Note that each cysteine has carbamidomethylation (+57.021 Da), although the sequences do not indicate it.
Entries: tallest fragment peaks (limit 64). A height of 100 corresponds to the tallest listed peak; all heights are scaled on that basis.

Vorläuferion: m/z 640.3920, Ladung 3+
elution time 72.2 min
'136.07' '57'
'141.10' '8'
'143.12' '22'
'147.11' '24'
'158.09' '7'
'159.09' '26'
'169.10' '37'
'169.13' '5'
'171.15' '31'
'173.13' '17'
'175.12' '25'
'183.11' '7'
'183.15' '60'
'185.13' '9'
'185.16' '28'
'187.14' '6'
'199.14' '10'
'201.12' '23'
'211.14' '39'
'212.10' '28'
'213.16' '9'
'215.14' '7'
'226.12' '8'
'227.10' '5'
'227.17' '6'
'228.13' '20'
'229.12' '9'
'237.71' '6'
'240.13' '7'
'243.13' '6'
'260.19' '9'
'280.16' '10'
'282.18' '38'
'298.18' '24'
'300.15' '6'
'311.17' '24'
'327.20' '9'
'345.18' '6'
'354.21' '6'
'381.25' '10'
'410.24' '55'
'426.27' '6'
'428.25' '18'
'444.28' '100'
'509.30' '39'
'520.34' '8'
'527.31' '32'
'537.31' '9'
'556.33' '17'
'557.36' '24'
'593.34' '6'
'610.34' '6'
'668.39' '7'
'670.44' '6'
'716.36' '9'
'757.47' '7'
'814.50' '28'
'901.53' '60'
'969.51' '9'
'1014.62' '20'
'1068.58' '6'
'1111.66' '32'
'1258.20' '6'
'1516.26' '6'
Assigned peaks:
mz,ion
147.11,y1
260.19,y2
444.28,y4
557.36,y5
670.44,y6
757.47,y7
814.50,y8
901.53,y9
1014.62,y10
1111.66,y11
556.33,y11^2+
199.14,b2
327.20,b3
428.25,b4
527.31,b5
426.27,y4-H2O
410.24,b4-H2O
509.30,b5-H2O
171.15,a2
141.10,internal PA-CO
169.10,internal PA
173.13,internal TV-CO
183.11,internal TV-H2O
183.15,internal LP-CO
185.13,internal AL
201.12,internal TV
211.14,internal LP
227.17,internal IL
228.13,internal VQ
280.16,internal TVP-H2O
282.18,internal PAL
298.18,internal TVP
345.18,internal LSGS
381.25,internal VPAL
Plausible peptides:
1) VVQTVPALPLSGSILPSIK (0.99)
Elemental formula: C89H155N21O25
Calculated mass: 1918.1503 Da
Mass error: +2.0 ppm
Intensity explained: 70%
Cleavages seen: 14 of 18
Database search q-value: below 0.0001
Protein match: Uncharacterized protein (PHATRDRAFT_49647, B7GBB7)
Organism: Phaeodactylum tricornutum

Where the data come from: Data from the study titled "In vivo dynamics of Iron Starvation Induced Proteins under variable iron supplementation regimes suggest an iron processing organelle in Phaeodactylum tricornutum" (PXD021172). The material is from Phaeodactylum tricornutum. Experimental condition: material: cells. The enzyme used for digestion was trypsin. For these measurements the instrument was Q Exactive Plus.